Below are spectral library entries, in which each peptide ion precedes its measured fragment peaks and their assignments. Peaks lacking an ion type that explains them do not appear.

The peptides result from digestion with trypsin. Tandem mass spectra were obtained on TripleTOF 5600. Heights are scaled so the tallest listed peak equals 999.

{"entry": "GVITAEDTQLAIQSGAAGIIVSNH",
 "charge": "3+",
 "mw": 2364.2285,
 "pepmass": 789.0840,
 "mz_values": [129.104,173.090,253.098,270.181,340.123,357.149,371.233,456.225,569.304,571.319,686.336,739.413,810.453,881.479,938.494,1010.512,1025.544,1028.522,1048.555,1099.561,1136.576,1153.589,1212.641,1266.701,1340.697,1626.848],
 "intensity_values": [117,63,108,90,135,673,144,721,610,199,137,999,506,325,562,117,640,191,108,470,225,246,317,54,81,152],
 "ann": ["a2","int TA","y2-NH3","b3","y3-NH3","y3","b4","y4","y5","b6","b7","y7","y8","y9","y10","b10-H2O","y11","b10","y21²⁺","b11","y12-NH3","y12","b12","y13","b13","b17"]}
How sure: 99%

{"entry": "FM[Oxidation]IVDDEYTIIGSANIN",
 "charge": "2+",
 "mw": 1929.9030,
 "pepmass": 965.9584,
 "mz_values": [228.134,246.146,295.111,330.141,360.192,408.194,431.224,475.224,518.258,558.251,575.278,671.336,688.363,719.293,737.309,801.440,848.363,866.363,902.490,957.450,1029.434,1065.537,1112.465,1130.470,1225.543,1243.547,1292.595,1338.632,1356.640,1413.660,1523.715,1553.706,1571.726,1798.857,1930.901],
 "intensity_values": [69,119,148,115,175,183,61,53,56,125,999,84,965,107,64,124,52,130,168,64,160,69,175,260,382,740,78,168,678,69,54,48,61,297,443],
 "ann": ["y2-H2O","y2","b2","int GSAN","y3","b3","y4","int M[Oxidation]IVD","y5","y6-NH3","y6","y7-NH3","y7","b6-H2O","b6","y8","b7-H2O","b7","y9","precursor-NH3²⁺","b8","y10","b9-H2O","b9","b10-H2O","b10","y12-NH3","b11-H2O","b11","b12","y14","b14-H2O","b14","b16","precursor"]}
How sure: 99%